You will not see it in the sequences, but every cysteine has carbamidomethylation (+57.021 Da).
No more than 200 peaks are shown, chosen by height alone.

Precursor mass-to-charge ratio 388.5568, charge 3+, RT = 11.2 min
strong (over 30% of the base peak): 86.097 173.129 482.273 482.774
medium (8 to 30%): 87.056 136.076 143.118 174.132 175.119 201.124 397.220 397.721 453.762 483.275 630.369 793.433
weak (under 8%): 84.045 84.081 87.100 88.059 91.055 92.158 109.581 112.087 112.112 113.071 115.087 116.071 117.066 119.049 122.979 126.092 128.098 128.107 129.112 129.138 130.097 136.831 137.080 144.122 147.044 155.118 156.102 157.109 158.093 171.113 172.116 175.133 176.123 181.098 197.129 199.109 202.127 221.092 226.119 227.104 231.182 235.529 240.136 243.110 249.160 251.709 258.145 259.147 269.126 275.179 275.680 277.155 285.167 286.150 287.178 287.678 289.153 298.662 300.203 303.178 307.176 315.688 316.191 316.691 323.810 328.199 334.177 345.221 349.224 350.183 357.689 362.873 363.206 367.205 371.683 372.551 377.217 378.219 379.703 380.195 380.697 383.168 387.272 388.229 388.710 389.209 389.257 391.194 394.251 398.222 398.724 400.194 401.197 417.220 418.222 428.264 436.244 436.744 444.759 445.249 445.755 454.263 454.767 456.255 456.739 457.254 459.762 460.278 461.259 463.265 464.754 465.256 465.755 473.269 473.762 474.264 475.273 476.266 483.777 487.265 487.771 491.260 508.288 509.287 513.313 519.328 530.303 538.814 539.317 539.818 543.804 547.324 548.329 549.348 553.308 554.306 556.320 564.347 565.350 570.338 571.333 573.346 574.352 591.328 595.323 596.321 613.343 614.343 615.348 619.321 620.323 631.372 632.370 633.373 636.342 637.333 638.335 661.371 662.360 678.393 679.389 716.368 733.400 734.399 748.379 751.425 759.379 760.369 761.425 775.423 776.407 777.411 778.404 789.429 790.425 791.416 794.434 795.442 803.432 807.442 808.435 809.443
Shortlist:
- SLGLYGK(me2)NQR, 0.90
Molecular formula: C51H86N16O15
Precursor error: +2.3 ppm
Intensity explained: 87%
Bond coverage: 9 of 9
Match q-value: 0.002
Order not fixed by the main ion series: none
Marked peaks:
84.045 Imm-Q-NH3
86.097 Imm-L/I
87.056 Imm-N
87.100 Imm-L/I 13C
88.059 Imm-N 13C
112.087 Imm-R-NH3
136.076 Imm-Y
137.080 Imm-Y 13C
143.118 int. LG-CO
144.122 int. LG-CO 13C
157.109 y1-H2O
158.093 y1-NH3
171.113 int. LG
172.116 int. LG 13C
173.129 a2
174.132 a2 13C
175.119 y1
176.123 y1 13C
201.124 b2
202.127 b2 13C
221.092 int. YG
240.136 b3-H2O
243.110 int. NQ
249.160 int. LY-CO
258.145 b3
259.147 b3 13C
277.155 int. LY
285.167 y2-H2O
286.150 y2-NH3
287.178 y4(2+)
287.678 y4(2+) 13C
303.178 y2
307.176 y5-NH3(2+)
315.688 y5(2+)
316.191 y5(2+) 13C
316.691 y5(2+) 13C2
328.199 int. GK(me2)N
334.177 int. GLY
377.217 int. YGK(me2)
378.219 int. YGK(me2) 13C
397.220 y6(2+)
397.721 y6(2+) 13C
398.222 y6(2+) 13C2
398.724 y6(2+) 13C3
400.194 y3-NH3
401.197 y3-NH3 13C
417.220 y3
418.222 y3 13C
445.249 y7-NH3(2+)
445.755 y7-NH3(2+) 13C
453.762 y7(2+)
454.263 y7(2+) 13C
454.767 y7(2+) 13C2
456.255 int. GK(me2)NQ
473.762 y8-NH3(2+)
474.264 y8-NH3(2+) 13C
482.273 y8(2+)
482.774 y8(2+) 13C
483.275 y8(2+) 13C2
483.777 y8(2+) 13C3
491.260 int. YGK(me2)N
530.303 y9-NH3(2+)
538.814 y9(2+)
539.317 y9(2+) 13C
539.818 y9(2+) 13C2
556.320 y4-NH3
573.346 y4
574.352 y4 13C
613.343 y5-NH3
614.343 y5-NH3 13C
615.348 y5-NH3 13C2
630.369 y5
631.372 y5 13C
632.370 y5 13C2
633.373 y5 13C3
776.407 y6-NH3
777.411 y6-NH3 13C
793.433 y6
794.434 y6 13C
795.442 y6 13C2

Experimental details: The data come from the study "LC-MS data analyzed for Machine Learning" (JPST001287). Source species: Mus musculus. Conditions of this sample: strain: C57BL/6; material: liver; health: healthy adult male; extract: tryptic and Lys-C peptides; mix: light and heavy dimethyl-labelled liver digest 1:1. Protease: trypsin. Data were collected on Q Exactive.